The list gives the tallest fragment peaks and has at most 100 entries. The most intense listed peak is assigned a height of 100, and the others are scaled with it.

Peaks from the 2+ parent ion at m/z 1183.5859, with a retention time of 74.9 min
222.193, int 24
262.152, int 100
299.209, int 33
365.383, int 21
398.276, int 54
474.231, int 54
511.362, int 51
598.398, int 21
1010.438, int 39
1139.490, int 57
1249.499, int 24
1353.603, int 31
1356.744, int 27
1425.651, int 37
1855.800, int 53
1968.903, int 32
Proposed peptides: {"LGKVLSSQEATIESSSSSTPDSR": 0.90}
Chemical formula: C96H164N28O41 | Intensity explained: 84% | Cleavages seen: 9 of 22 | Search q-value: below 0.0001 | Order not shown by the fragments: L1-K3, S7-A10, T11-I12, S14-T19, P20-D21, S22-R23
Peak annotations: 262.152 y2 | 299.209 b3 | 398.276 b4 | 474.231 y4 | 511.362 b5 | 598.398 b6 | 1010.438 y10 | 1139.490 y11 | 1353.603 y13 | 1356.744 b13 | 1855.800 y18 | 1968.903 y19

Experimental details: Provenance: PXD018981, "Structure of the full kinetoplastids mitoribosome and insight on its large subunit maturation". Species listed for the study: Leishmania tarentolae and Trypanosoma cruzi cruzi. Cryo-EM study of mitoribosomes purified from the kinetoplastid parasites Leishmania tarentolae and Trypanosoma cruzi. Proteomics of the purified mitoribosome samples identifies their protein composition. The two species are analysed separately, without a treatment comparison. Digest: trypsin. The measurements used Q Exactive as the mass spectrometer and HCD for fragmentation.